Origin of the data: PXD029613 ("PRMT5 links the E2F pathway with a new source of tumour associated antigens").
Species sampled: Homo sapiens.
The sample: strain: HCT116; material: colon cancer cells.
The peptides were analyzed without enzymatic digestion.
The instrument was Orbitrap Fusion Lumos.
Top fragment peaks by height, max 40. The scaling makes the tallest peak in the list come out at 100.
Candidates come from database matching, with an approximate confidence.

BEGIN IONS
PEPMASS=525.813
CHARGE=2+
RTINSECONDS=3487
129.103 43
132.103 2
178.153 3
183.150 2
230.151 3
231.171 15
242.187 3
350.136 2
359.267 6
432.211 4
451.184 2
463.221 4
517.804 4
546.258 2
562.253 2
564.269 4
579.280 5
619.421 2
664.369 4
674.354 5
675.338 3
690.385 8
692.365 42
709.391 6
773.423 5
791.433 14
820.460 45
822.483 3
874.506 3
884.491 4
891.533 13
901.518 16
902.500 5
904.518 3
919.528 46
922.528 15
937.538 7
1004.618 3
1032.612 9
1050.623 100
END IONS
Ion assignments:
  132.103 y1
  230.151 b2
  231.171 y2
  242.187 LK internal
  350.136 SDF internal
  359.267 y3
  432.211 b4
  451.184 TSDF internal
  463.221 SDFL internal
  562.253 b5-NH3
  579.280 b5
  619.421 y5
  664.369 a6
  674.354 b6-H2O
  675.338 b6-NH3
  692.365 b6
  820.460 b7
  891.533 a8
  901.518 b8-H2O
  902.500 b8-NH3
  904.518 y8-H2O
  919.528 b8
  922.528 y8
  1050.623 p
Call: KTSDFLKVL [almost certain, 99%]
PTMs: none
Elemental formula: C49H83N11O14
Calculated monoisotopic mass: 1049.6121 Da
Share of listed intensity explained: 74%
Backbone bonds with an ion: 7 of 8
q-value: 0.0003
Species: Homo sapiens
Precursor neutral mass: 1049.611 Da
Stretches of unproven order: S3-D4